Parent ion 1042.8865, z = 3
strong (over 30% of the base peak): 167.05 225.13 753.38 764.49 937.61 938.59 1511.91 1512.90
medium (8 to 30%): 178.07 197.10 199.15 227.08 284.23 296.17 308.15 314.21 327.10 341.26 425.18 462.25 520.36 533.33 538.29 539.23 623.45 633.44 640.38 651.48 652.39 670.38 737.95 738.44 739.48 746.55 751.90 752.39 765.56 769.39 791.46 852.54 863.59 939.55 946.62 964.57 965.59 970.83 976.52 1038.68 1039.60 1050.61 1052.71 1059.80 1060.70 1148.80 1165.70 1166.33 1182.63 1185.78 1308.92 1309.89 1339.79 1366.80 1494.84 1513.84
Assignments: 462.25 y4, 533.33 y5, 670.38 y6, 769.39 y7, 937.61 y9, 1038.68 y10, 1185.78 y11, 1511.91 y14, 314.21 b3, 538.29 b5, 651.48 b6, 764.49 b7, 863.59 b8, 964.57 b9, 1148.80 b11, 1308.92 b12, 751.90 b13^2, 296.17 b3-H2O, 520.36 b5-H2O, 633.44 b6-H2O, 746.55 b7-H2O, 946.62 b9-H2O, 1059.80 b10-H2O, 199.15 a2, 623.45 a6, 765.56 b7 isotope, 938.59 y9 isotope, 1039.60 y10 isotope, 1309.89 b12 isotope, 1512.90 y14 isotope
Best match: LLSHSLLVTLAC(cam)H(cam)LPNDFTPAVHASLDK
Reliability: medium, 75%
Precursor neutral mass: 3125.638 Da

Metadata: Cleavage enzyme: trypsin. Fragmentation: HCD. Low-resolution MS/MS; allow 0.5 m/z on fragment masses.